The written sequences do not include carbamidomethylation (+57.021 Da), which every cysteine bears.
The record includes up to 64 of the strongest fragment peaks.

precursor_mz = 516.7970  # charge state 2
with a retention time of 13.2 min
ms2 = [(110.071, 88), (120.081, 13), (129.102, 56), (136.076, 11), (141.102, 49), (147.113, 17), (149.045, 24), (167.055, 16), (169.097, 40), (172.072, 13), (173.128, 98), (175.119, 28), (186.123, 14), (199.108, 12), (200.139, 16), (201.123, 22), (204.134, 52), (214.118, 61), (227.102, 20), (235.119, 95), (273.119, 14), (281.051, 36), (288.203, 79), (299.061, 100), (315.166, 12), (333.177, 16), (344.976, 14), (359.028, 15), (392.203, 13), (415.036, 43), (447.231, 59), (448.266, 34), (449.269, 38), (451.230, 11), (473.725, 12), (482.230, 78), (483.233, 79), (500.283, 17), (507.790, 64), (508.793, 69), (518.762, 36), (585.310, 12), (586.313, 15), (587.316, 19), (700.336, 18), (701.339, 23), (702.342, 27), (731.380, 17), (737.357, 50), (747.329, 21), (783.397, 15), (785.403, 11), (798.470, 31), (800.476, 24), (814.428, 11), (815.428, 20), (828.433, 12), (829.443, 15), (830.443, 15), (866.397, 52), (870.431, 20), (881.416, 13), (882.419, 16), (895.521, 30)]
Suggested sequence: HPGPLVVEGK
Confidence: firm
Modified residues: none | Formula: C47H77N13O13 | Calculated monoisotopic mass: 1031.5764 Da | Precursor mass error: +3.0 ppm | Cleavages seen: 5 of 9 | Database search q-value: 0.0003 | Protein match: Sulfite reductase [NADPH] hemoprotein beta-component (cysI, Q8X7U2) | Protein positions: 5-14 | Organism: Escherichia coli | Neutral mass: 1031.579 Da
Fragment matches: 110.071 = imm H, 129.102 = y1-H2O, 147.113 = y1, 186.123 = y2-H2O, 204.134 = y2, 235.119 = b2, 315.166 = y3-H2O, 333.177 = y3, 448.266 = y9^2, 507.790 = prec-H2O^2, 798.470 = y8, 895.521 = y9

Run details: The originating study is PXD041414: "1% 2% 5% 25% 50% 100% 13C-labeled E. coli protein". Sample species: Escherichia coli. Conditions of this sample: material: cells; medium: M9 minimal medium with glucose; extract: TCA-acetone protein extract, FASP tryptic digest; treatment: 13C-glucose labelling; dose: 5% 13C atom abundance. Proteolytic enzyme: trypsin. Precursors were fragmented using HCD; instrument: Orbitrap Fusion.